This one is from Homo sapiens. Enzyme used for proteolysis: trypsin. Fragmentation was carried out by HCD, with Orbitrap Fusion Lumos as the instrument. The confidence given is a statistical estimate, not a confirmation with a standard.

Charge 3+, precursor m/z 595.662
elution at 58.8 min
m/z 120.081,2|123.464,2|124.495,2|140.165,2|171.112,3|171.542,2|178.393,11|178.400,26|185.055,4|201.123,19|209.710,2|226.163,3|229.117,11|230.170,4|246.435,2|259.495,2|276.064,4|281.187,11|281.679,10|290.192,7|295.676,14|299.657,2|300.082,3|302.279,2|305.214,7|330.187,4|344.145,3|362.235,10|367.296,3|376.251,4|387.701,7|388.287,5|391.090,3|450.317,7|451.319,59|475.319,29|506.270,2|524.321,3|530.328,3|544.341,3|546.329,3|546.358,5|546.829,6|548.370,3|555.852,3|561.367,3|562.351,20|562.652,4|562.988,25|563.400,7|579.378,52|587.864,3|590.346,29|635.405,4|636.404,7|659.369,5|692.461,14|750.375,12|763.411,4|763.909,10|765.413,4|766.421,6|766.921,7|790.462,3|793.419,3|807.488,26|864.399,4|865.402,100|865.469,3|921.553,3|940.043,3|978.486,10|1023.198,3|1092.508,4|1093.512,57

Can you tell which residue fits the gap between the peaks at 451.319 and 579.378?
The residue matching the gap of 128.059 is glutamine (Q), residue mass 128.059.

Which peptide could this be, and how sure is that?
1) (tmtpro)-GLDC(cam)DIDIQK(tmtpro) (99%)

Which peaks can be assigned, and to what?
865.40 = b5+, 451.32 = y1+, 1093.51 = b7+, 579.38 = y2+, 475.32 = b2+, 590.35 = b3+, 807.49 = y4+, 562.35 = a3+, 201.12 = LD-CO internal, 692.46 = y3+, 750.38 = b4+, 229.12 = LD internal, 281.68 = y2-NH3++, 978.49 = b6+, 362.24 = b1+, 290.19 = y2++, 305.21 = tag ion, 276.06 = DC(cam) internal, 391.09 = DC(cam)D internal, 344.15 = DID internal, 790.46 = y4-NH3+, 561.37 = y2-H2O+, 226.16 = y1++

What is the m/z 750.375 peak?
m/z 750.375, ion b4+, the first 4 residues (GLDC), charge 1+.